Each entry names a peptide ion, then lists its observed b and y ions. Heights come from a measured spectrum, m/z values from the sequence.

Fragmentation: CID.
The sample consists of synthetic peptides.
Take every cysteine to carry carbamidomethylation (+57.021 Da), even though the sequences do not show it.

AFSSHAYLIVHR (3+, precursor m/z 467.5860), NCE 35
156.593 0.007 "y2++"
175.119 0.027 "y1"
206.127 0.015 "y3++"
219.113 0.068 "b2"
262.669 0.034 "y4++"
301.140 0.004 "b6++"
306.145 0.007 "b3"
312.178 0.061 "y2"
319.211 0.025 "y5++"
382.672 0.022 "b7++"
393.177 0.009 "b4"
400.742 0.007 "y6++"
411.246 0.174 "y3"
436.261 0.011 "y7++"
439.214 0.070 "b8++"
495.756 0.028 "b9++"
504.791 0.037 "y8++"
524.330 0.089 "y4"
530.236 0.007 "b5"
545.290 0.011 "b10++"
548.307 0.059 "y9++"
591.823 1.000 "y10++"
601.273 0.001 "b6"
613.819 0.031 "b11++"
637.414 0.022 "y5"
665.357 0.114 "y11++"
764.336 0.022 "b7"
800.478 0.011 "y6"
871.515 0.011 "y7"
877.420 0.070 "b8"
990.504 0.015 "b9"
1008.574 0.003 "y8"
1089.573 0.005 "b10"

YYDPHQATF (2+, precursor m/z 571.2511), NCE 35
166.086 0.042 "y1"
267.134 0.117 "y2"
302.148 0.003 "y5++"
327.134 0.385 "b2"
338.171 0.023 "y3"
402.669 0.005 "b6++"
408.188 0.009 "y7++"
438.188 0.026 "b7++"
442.161 0.496 "b3"
466.230 0.101 "y4"
488.712 0.343 "b8++"
489.719 0.058 "y8++"
539.214 0.118 "b4"
603.289 0.167 "y5"
676.273 0.076 "b5"
700.341 0.786 "y6"
804.331 0.082 "b6"
815.368 1.000 "y7"
875.368 0.164 "b7"
976.416 0.244 "b8"
978.432 0.073 "y8"

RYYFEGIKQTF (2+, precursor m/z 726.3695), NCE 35
267.134 0.031 "y2"
320.172 0.020 "b2"
380.177 0.001 "b5++"
395.193 0.070 "y3"
465.229 0.010 "b7++"
483.235 0.064 "b3"
485.256 0.001 "y8++"
523.287 0.229 "y4"
529.277 0.017 "b8++"
593.306 0.791 "b9++"
630.303 0.217 "b4"
636.372 0.025 "y5"
643.830 0.472 "b10++"
648.319 0.002 "y10++"
693.393 0.107 "y6"
759.346 0.356 "b5"
816.367 0.137 "b6"
822.436 0.024 "y7"
929.452 1.000 "b7"
969.504 0.022 "y8"
1057.547 0.932 "b8"
1132.567 0.010 "y9"
1185.605 0.068 "b9"
1286.653 0.001 "b10"
1295.631 0.011 "y10"

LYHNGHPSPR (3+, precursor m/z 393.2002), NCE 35
175.119 0.012 "y1"
180.106 0.001 "y3++"
228.632 0.473 "y4++"
272.172 0.091 "y2"
277.155 0.118 "b2"
293.143 0.007 "b5++"
297.161 0.042 "y5++"
325.672 0.037 "y6++"
359.204 0.057 "y3"
361.672 0.477 "b6++"
382.694 0.326 "y7++"
410.198 0.004 "b7++"
414.214 0.063 "b3"
451.223 1.000 "y8++"
453.714 0.017 "b8++"
456.257 0.450 "y4"
502.241 0.015 "b9++"
528.257 0.017 "b4"
532.755 0.487 "y9++"
585.278 0.010 "b5"
593.315 0.014 "y5"
650.337 0.017 "y6"
722.337 0.125 "b6"
764.380 0.018 "y7"
819.390 0.001 "b7"

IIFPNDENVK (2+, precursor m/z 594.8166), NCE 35
227.175 0.179 "b2"
246.181 0.001 "y2"
359.672 0.002 "y6++"
360.224 0.006 "y3"
374.244 0.123 "b3"
408.198 0.051 "y7++"
471.297 0.004 "b4"
481.733 1.000 "y8++"
489.267 0.014 "y4"
538.275 0.013 "y9++"
585.340 0.013 "b5"
604.294 0.004 "y5"
700.366 0.009 "b6"
718.337 0.015 "y6"
815.389 0.633 "y7"
829.409 0.005 "b7"
943.452 0.006 "b8"
962.458 0.562 "y8"
1042.520 0.012 "b9"
1075.542 0.007 "y9"

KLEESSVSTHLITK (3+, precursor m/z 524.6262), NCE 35
147.113 0.002 "y1"
186.118 0.005 "b3++"
242.186 0.020 "b2"
248.160 0.101 "y2"
294.155 0.004 "b5++"
306.197 0.119 "y5++"
337.671 0.004 "b6++"
356.721 0.078 "y6++"
361.245 0.105 "y3"
371.229 0.021 "b3"
387.206 0.008 "b7++"
400.237 0.168 "y7++"
430.722 0.039 "b8++"
449.771 0.059 "y8++"
474.329 0.149 "y4"
481.245 0.070 "b9++"
493.287 0.055 "y9++"
500.271 0.047 "b4"
536.803 0.079 "y10++"
549.775 0.132 "b10++"
587.304 0.025 "b5"
601.325 0.129 "y11++"
606.317 0.219 "b11++"
611.388 0.223 "y5"
662.859 0.170 "b12++"
665.846 0.457 "y12++"
674.336 0.198 "b6"
712.435 0.189 "y6"
713.383 0.272 "b13++"
722.388 1.000 "y13++"
773.404 0.130 "b7"
799.467 0.430 "y7"
860.436 0.026 "b8"
898.536 0.043 "y8"
961.484 0.031 "b9"
985.568 0.023 "y9"
1072.600 0.024 "y10"
1098.543 0.004 "b10"
1201.642 0.020 "y11"
1211.627 0.004 "b11"

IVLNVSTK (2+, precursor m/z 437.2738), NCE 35
147.113 0.002 "y1"
213.160 0.278 "b2"
248.160 0.010 "y2"
326.244 0.026 "b3"
331.198 0.011 "y6++"
335.193 0.022 "y3"
380.732 0.017 "y7++"
539.355 0.010 "b5"
548.304 0.076 "y5"
626.387 0.004 "b6"
661.388 1.000 "y6"
727.435 0.003 "b7"
760.456 0.047 "y7"

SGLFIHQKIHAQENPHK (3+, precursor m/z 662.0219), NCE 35
191.116 0.008 "y3++"
248.137 0.024 "y4++"
258.145 0.127 "b3"
284.172 0.029 "y2"
328.182 0.012 "b6++"
381.224 0.098 "y3"
392.211 0.126 "b7++"
405.213 0.236 "b4"
412.206 0.044 "y7++"
456.259 0.043 "b8++"
480.736 0.134 "y8++"
495.267 0.128 "y4"
512.801 0.081 "b9++"
518.297 0.165 "b5"
537.278 0.136 "y9++"
581.330 0.374 "b10++"
601.325 0.203 "y10++"
616.849 0.286 "b11++"
624.310 0.110 "y5"
655.356 0.279 "b6"
665.355 0.013 "y11++"
680.878 0.064 "b12++"
733.884 1.000 "y12++"
745.399 0.195 "b13++"
752.369 0.159 "y6"
783.415 0.100 "b7"
790.426 0.538 "y13++"
802.421 0.403 "b14++"
823.406 0.314 "y7"
850.947 0.253 "b15++"
863.960 0.436 "y14++"
911.510 0.149 "b8"
919.476 0.695 "b16++"
920.502 0.287 "y15++"
960.465 0.150 "y8"
1024.594 0.087 "b9"
1073.549 0.042 "y9"
1161.653 0.018 "b10"
1201.644 0.019 "y10"
1232.690 0.021 "b11"
1329.702 0.003 "y11"
1489.791 0.003 "b13"
1603.834 0.006 "b14"

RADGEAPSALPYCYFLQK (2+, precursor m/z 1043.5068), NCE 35
343.172 0.083 "b3"
388.255 0.030 "y3"
400.194 0.031 "b4"
428.201 0.002 "b9++"
529.237 0.110 "b5"
533.270 0.001 "b11++"
535.324 0.055 "y4"
600.274 0.109 "b6"
614.801 0.014 "b12++"
616.313 0.003 "y9++"
694.817 0.028 "b13++"
695.347 0.028 "y11++"
697.326 0.022 "b7"
698.387 0.048 "y5"
743.874 0.007 "y12++"
776.348 0.042 "b14++"
779.392 0.006 "y13++"
784.358 0.039 "b8"
849.883 0.078 "b15++"
855.396 0.150 "b9"
858.418 0.082 "y6"
872.424 0.002 "y15++"
906.425 0.053 "b16++"
965.456 0.002 "y17++"
968.480 1.000 "b10"
970.454 0.072 "b17++"
1021.481 0.082 "y7"
1065.532 0.014 "b11"
1118.534 0.710 "y8"
1228.596 0.109 "b12"
1231.618 0.107 "y9"
1302.655 0.022 "y10"
1388.626 0.071 "b13"
1389.687 0.051 "y11"
1486.740 0.121 "y12"
1551.690 0.087 "b14"
1557.777 0.088 "y13"
1686.820 0.008 "y14"
1698.758 0.117 "b15"
1743.841 0.153 "y15"
1811.842 0.146 "b16"
1929.905 0.004 "y17"
1939.901 0.034 "b17"

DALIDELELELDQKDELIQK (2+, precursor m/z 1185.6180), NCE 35
388.255 0.095 "y3"
413.239 0.065 "b4"
501.340 0.179 "y4"
528.266 0.020 "b5"
615.340 0.023 "y10++"
630.382 0.340 "y5"
657.309 0.215 "b6"
736.404 0.018 "y12++"
745.409 0.288 "y6"
770.393 0.228 "b7"
800.925 0.036 "y13++"
813.417 0.028 "b14++"
857.467 0.116 "y14++"
870.931 0.125 "b15++"
873.504 0.251 "y7"
899.436 0.621 "b8"
921.988 0.422 "y15++"
935.452 0.117 "b16++"
979.502 0.269 "y16++"
1001.563 0.799 "y8"
1012.520 0.476 "b9"
1036.044 0.253 "y17++"
1092.586 0.209 "y18++"
1116.589 0.919 "y9"
1141.562 0.614 "b10"
1229.674 1.000 "y10"
1254.646 0.256 "b11"
1358.716 0.976 "y11"
1369.673 0.156 "b12"
1471.800 0.933 "y12"
1497.732 0.078 "b13"
1600.843 0.567 "y13"
1625.827 0.049 "b14"
1713.927 0.204 "y14"
1740.854 0.439 "b15"
1842.969 0.065 "y15"
1869.896 0.248 "b16"
1957.996 0.173 "y16"
1982.980 0.199 "b17"

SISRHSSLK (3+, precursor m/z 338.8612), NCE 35
147.113 0.023 "y1"
174.118 0.023 "y3++"
201.123 0.056 "b2"
217.634 0.004 "y4++"
222.632 0.004 "b4++"
260.197 0.005 "y2"
286.164 0.008 "y5++"
288.155 0.003 "b3"
291.161 0.051 "b5++"
347.229 0.011 "y3"
364.214 0.011 "y6++"
378.193 0.027 "b7++"
407.730 1.000 "y7++"
434.261 0.084 "y4"
434.735 0.084 "b8++"
444.257 0.028 "b4"
464.272 0.047 "y8++"
571.320 0.005 "y5"
581.315 0.004 "b5"
668.347 0.017 "b6"
727.421 0.001 "y6"
755.379 0.001 "b7"